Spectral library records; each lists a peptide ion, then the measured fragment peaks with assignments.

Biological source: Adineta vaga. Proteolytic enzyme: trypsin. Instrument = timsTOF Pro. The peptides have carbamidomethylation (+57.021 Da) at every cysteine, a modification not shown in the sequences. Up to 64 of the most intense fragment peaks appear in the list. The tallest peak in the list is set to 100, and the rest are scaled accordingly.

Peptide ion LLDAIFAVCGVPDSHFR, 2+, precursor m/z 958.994
<p m="227.175" h="5"/> [b2]
<p m="234.147" h="6"/>
<p m="310.144" h="6"/>
<p m="322.187" h="5"/> [y2]
<p m="342.201" h="11"/> [b3]
<p m="413.190" h="6"/>
<p m="413.239" h="50"/> [b4]
<p m="441.212" h="7"/>
<p m="494.329" h="5"/>
<p m="518.265" h="12"/>
<p m="526.329" h="9"/> [b5]
<p m="527.320" h="5"/>
<p m="528.326" h="5"/>
<p m="531.171" h="5"/>
<p m="541.214" h="7"/>
<p m="546.274" h="14"/> [y4]
<p m="560.316" h="8"/>
<p m="561.306" h="9"/>
<p m="569.818" h="8"/>
<p m="596.261" h="5"/>
<p m="617.319" h="6"/>
<p m="628.365" h="7"/>
<p m="631.346" h="23"/>
<p m="673.398" h="20"/> [b6]
<p m="696.329" h="5"/> [y12²⁺]
<p m="730.407" h="6"/>
<p m="732.422" h="7"/>
<p m="744.430" h="24"/> [b7]
<p m="752.873" h="11"/> [y13²⁺]
<p m="755.920" h="6"/>
<p m="758.359" h="100"/> [y6]
<p m="819.388" h="5"/>
<p m="843.491" h="9"/> [b8]
<p m="845.518" h="8"/>
<p m="845.906" h="5"/> [y15²⁺]
<p m="847.453" h="8"/>
<p m="849.565" h="5"/>
<p m="854.462" h="5"/>
<p m="857.426" h="13"/> [y7]
<p m="897.435" h="6"/> [y8-NH3]
<p m="908.962" h="5"/>
<p m="914.441" h="20"/> [y8]
<p m="914.466" h="10"/>
<p m="938.402" h="5"/>
<p m="938.494" h="5"/>
<p m="950.497" h="5"/>
<p m="950.903" h="7"/>
<p m="950.976" h="5"/>
<p m="952.009" h="5"/>
<p m="952.489" h="6"/>
<p m="952.509" h="7"/>
<p m="961.096" h="45"/>
<p m="961.208" h="5"/>
<p m="1057.453" h="5"/> [y9-NH3]
<p m="1074.486" h="15"/> [y9]
<p m="1075.475" h="23"/>
<p m="1088.581" h="8"/>
<p m="1149.100" h="5"/>
<p m="1168.630" h="8"/>
<p m="1173.544" h="12"/> [y10]
<p m="1174.512" h="8"/>
<p m="1244.583" h="11"/> [y11]
<p m="1391.655" h="6"/> [y12]
<p m="1392.666" h="15"/>
Assignment confidence: 0.99